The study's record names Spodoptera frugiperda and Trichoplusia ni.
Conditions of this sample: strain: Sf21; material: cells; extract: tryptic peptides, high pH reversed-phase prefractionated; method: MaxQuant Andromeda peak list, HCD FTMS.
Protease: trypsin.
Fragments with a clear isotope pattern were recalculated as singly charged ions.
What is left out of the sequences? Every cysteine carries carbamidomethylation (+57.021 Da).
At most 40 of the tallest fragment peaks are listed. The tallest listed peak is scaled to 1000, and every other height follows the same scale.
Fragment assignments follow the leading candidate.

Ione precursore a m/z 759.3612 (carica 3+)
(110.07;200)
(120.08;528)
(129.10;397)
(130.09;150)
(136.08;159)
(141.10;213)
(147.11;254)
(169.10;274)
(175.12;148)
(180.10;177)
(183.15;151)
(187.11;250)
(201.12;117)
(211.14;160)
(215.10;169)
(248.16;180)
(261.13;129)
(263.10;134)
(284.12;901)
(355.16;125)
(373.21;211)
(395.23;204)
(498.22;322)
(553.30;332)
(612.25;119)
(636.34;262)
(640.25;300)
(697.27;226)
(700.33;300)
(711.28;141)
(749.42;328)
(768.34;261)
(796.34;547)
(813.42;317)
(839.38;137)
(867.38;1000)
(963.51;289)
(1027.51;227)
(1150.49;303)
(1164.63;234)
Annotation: {"147.11": "y1 +K", "248.16": "y2 +T", "395.23": "y3 +F", "553.30": "y5 +GT", "700.33": "y6 +M[Oxidation]", "813.42": "y7 +L", "1027.51": "y9 +DV", "640.25": "b6", "697.27": "b7 +G", "796.34": "b8 +V", "867.38": "b9 +A", "1150.49": "b12 +PAD", "130.09": "y1-NH3", "636.34": "y6-CH4SO", "749.42": "y7-CH4SO", "963.51": "y9-CH4SO", "129.10": "a2", "612.25": "a6", "839.38": "a9", "141.10": "internal-AP-CO", "169.10": "internal-AP", "187.11": "internal-DV-CO", "215.10": "internal-DV", "261.13": "internal-LM[Oxidation]", "284.12": "internal-PAD", "355.16": "internal-APAD", "498.22": "internal-PADVD", "110.07": "immonium H", "120.08": "immonium F"}
Possible sequences:
#1 GVCDHAGVAPADVDVLM[Oxidation]GTFTK 99%
Theoretical neutral mass: 2275.0613 Da; Mass error: +0.2 ppm; Intensity explained: 83%; Bond coverage: 12 of 21; Measured neutral mass: 2275.062 Da